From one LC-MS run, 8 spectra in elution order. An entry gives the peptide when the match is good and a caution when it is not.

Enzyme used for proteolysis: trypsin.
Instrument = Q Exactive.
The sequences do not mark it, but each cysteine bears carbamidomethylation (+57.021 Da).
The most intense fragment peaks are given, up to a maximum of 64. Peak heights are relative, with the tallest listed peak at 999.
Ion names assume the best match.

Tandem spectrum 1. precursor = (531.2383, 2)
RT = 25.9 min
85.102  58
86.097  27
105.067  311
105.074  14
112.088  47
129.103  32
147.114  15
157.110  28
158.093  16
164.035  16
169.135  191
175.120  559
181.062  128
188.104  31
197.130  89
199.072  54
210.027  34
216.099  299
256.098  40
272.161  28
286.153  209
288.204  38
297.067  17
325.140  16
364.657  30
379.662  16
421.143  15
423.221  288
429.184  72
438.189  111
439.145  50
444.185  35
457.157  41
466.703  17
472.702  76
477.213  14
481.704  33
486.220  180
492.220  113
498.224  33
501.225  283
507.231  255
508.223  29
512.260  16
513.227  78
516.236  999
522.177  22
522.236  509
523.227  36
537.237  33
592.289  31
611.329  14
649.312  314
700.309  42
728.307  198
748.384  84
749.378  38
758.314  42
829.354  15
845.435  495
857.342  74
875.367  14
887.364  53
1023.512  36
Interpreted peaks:
m/z 112.088: imm. R-17
m/z 157.110: y1-18
m/z 158.093: y1-17
m/z 175.120: y1
m/z 286.153: y2-18
m/z 379.662: b7(2+)
m/z 429.184: y7-18(2+)
m/z 438.189: y7(2+)
m/z 444.185: b8(2+)
m/z 472.702: y8-18(2+)
m/z 481.704: y8(2+)
m/z 512.260: y4
m/z 522.236: precursor-18(2+)
m/z 611.329: y5
m/z 758.314: b7
m/z 875.367: y7
m/z 887.364: b8
Candidates:
1. VSPEVAHER and a calcium ion in place of two protons (+37.947 Da), position not fixed by the fragments: probable
Measured neutral mass: 1060.462 Da

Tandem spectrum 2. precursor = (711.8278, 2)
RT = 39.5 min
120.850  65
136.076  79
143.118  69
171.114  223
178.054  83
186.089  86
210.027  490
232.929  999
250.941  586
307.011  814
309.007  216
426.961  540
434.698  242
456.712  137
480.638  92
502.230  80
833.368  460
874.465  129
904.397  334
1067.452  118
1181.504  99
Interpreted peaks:
m/z 136.076: imm. Y
m/z 143.118: a2
m/z 171.114: b2
m/z 502.230: b5-17
m/z 833.368: y8
m/z 904.397: y9
m/z 1067.452: y10
m/z 1181.504: y11
Candidates:
1. VAANYAGN(deam)DEAAQK: favoured
2. VAANYAGNDEAAQ(deam)K: outside chance
Same sequence; the site is what is uncertain.
Measured neutral mass: 1421.641 Da

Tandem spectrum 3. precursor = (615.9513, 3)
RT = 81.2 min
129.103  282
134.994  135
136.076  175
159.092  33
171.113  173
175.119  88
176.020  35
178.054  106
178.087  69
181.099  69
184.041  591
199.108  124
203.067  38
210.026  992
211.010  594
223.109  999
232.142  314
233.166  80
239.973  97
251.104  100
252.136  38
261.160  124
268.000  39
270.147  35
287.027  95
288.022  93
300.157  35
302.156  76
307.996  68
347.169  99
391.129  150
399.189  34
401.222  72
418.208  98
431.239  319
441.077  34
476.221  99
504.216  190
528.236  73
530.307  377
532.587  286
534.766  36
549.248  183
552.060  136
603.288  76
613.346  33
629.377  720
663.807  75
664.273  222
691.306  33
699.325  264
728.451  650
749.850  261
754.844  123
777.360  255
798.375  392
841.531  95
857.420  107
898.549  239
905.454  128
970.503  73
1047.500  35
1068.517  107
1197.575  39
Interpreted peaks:
m/z 136.076: imm. Y
m/z 175.119: y1
m/z 223.109: a2
m/z 232.142: y2
m/z 251.104: b2
m/z 252.136: int(PTA-18)
m/z 270.147: int(PTA)
m/z 347.169: y3
m/z 399.189: int(PTAE)
m/z 418.208: y4
m/z 528.236: int(PTAEE)
m/z 532.587: y14(3+)
m/z 534.766: y9(2+)
m/z 549.248: y5
m/z 663.807: y11(2+)
m/z 664.273: y6
m/z 699.325: y12(2+)
m/z 749.850: y13(2+)
m/z 777.360: y7
m/z 798.375: y14(2+)
m/z 905.454: y8
m/z 1068.517: y9
m/z 1197.575: y10
Candidates:
1. SYPTAEEYKLDMAN(deam)GR: secure
Modified residues: deamidation on N14
Elemental formula: C79H120N20O29S
Intensity explained: 36%
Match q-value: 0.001
Measured neutral mass: 1844.832 Da

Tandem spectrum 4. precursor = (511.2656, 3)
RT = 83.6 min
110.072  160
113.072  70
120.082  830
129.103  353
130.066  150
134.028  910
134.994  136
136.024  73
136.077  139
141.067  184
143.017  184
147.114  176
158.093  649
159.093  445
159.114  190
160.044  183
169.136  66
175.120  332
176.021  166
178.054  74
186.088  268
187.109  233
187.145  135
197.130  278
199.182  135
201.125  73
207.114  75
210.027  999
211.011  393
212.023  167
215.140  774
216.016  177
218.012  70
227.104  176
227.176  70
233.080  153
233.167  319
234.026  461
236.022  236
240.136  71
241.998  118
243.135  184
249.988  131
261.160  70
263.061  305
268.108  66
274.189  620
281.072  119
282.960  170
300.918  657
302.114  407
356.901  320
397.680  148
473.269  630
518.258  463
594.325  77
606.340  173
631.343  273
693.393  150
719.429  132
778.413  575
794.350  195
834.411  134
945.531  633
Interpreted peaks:
m/z 129.103: y1-18
m/z 147.114: y1
m/z 158.093: a2
m/z 159.093: imm. W
m/z 186.088: b2
m/z 473.269: y8(2+)
m/z 719.429: y6
m/z 794.350: b7-18
m/z 945.531: y8
Candidates:
1. NAWDVPELTEKTK as its M+1 isotope: probable
Modified residues: none
Elemental formula: C68H107N17O23
Intensity explained: 20%
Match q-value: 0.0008
Measured neutral mass: 1530.775 Da (M+1 peak)

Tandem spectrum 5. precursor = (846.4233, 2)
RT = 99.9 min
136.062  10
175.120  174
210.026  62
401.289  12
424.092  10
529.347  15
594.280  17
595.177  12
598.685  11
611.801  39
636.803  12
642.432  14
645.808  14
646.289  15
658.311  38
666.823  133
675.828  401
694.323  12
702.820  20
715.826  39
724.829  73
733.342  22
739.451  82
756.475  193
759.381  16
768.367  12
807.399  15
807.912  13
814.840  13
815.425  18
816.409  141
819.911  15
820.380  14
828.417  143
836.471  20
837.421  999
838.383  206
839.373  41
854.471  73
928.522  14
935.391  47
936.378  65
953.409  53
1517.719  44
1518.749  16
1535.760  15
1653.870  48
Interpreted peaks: none made
Candidates: no reliable match
Measured neutral mass: 1690.832 Da

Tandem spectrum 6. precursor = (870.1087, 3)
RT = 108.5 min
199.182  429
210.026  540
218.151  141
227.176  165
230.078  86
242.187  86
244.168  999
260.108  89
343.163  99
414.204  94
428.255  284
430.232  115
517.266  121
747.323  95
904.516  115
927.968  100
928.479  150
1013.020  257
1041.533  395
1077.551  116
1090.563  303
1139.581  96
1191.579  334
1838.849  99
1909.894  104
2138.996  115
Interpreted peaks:
m/z 199.182: a2
m/z 227.176: b2
m/z 230.078: int(ND)
m/z 244.168: y2
m/z 343.163: int(IND)
m/z 414.204: int(INDA)
m/z 517.266: y5
m/z 747.323: y7
m/z 927.968: y17(2+)
m/z 1013.020: y19(2+)
m/z 1041.533: y20(2+)
m/z 1191.579: y23(2+)
Candidates:
1. LINDAGGIN(deam)GRPVEIIVEDDGTDPK: favoured
Measured neutral mass: 2607.304 Da

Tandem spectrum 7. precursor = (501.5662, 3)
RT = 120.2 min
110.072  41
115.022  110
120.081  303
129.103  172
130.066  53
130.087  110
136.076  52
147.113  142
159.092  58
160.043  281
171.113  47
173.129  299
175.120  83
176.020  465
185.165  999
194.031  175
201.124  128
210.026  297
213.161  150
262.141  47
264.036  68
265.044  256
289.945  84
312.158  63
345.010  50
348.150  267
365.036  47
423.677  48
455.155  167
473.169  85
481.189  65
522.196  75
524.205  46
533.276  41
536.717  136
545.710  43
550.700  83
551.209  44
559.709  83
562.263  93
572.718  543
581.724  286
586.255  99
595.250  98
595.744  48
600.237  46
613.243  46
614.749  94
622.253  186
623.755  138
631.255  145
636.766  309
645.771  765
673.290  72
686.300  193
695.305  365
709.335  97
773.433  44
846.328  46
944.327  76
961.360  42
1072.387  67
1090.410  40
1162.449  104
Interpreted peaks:
m/z 120.081: imm. F
m/z 129.103: y1-18
m/z 130.087: y1-17
m/z 147.113: y1
m/z 159.092: imm. W
m/z 173.129: int(VT-28)
m/z 185.165: a2
m/z 201.124: int(VT)
m/z 213.161: b2
m/z 262.141: y2
m/z 481.189: y8(2+)
m/z 545.710: y9(2+)
m/z 562.263: y5
m/z 595.250: y10(2+)
m/z 636.766: y11-18(2+)
m/z 645.771: y11(2+)
m/z 686.300: y12-18(2+)
m/z 695.305: b6
m/z 709.335: y6
m/z 961.360: y8
m/z 1072.387: y9-18
m/z 1090.410: y9
Candidates:
1. LVTVEDVFGGWDK + a calcium ion in place of two protons (+37.947 Da) (site open): probable
Measured neutral mass: 1501.677 Da

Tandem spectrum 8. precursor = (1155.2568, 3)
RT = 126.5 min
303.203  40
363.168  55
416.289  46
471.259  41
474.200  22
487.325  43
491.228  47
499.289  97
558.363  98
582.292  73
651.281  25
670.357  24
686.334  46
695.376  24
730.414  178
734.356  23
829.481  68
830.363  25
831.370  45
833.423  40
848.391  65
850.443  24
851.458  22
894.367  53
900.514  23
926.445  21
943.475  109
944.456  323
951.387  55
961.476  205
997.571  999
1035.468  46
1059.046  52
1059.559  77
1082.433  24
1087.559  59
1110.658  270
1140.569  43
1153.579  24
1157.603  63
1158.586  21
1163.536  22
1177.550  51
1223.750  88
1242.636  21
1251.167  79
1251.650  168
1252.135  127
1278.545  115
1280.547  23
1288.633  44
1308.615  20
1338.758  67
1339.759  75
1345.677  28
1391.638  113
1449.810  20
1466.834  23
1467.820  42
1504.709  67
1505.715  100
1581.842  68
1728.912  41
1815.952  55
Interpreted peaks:
m/z 303.203: y3
m/z 363.168: b3
m/z 416.289: y4
m/z 474.200: b4-17
m/z 487.325: y5
m/z 491.228: b4
m/z 499.289: y11(2+)
m/z 558.363: y6
m/z 651.281: int(PGFSFD)
m/z 730.414: y8
m/z 734.356: b7
m/z 829.481: y9
m/z 831.370: b8-17
m/z 848.391: b8
m/z 900.514: y10
m/z 943.475: b9-18
m/z 944.456: b9-17
m/z 961.476: b9
m/z 997.571: y11
m/z 1059.046: y21(2+)
m/z 1087.559: y22(2+)
m/z 1110.658: y12
m/z 1140.569: b11-17
m/z 1157.603: b11
m/z 1223.750: y13
m/z 1242.636: y25-17(2+)
m/z 1288.633: b12
m/z 1338.758: y14
m/z 1339.759: y14+i
m/z 1345.677: b13
m/z 1449.810: y15-17
m/z 1466.834: y15
m/z 1581.842: y16
m/z 1728.912: y17
m/z 1815.952: y18
Candidates:
1. QYAQSGVNIPVMGPGFSFDQDILPAVGDAALGVK as its M+2 isotope: secure
Modified residues: none
Elemental formula: C156H241N39O48S
Intensity explained: 69%
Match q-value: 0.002
Measured neutral mass: 3462.749 Da (M+2 peak)